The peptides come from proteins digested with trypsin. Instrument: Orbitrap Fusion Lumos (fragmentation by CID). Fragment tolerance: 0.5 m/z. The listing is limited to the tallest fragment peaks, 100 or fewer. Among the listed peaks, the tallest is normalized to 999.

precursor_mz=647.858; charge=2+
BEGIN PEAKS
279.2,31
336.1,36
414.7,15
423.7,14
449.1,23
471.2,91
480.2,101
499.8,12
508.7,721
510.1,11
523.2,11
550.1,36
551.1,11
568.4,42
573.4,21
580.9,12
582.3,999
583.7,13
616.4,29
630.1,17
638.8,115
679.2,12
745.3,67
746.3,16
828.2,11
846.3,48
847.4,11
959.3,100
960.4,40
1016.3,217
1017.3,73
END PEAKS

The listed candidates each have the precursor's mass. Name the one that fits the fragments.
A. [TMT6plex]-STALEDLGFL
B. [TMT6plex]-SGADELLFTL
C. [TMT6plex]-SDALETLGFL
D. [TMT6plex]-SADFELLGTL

Candidate C. The counts of b and y ions that match are 6 for A, 0 for B, 10 for C and 0 for D.

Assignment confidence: 99%
Fragment annotation: 279.2: y2 +FL | 336.1: y3 +G | 449.1: y4 +L | 550.1: y5 +T | 616.4: b4 | 745.3: b5 +E | 846.3: b6 +T | 959.3: b7 +L | 1016.3: b8 +G | 638.8: prec-H2O++ | 551.1: y5 M+1 | 746.3: b5 M+1 | 847.4: b6 M+1 | 1017.3: b8 M+1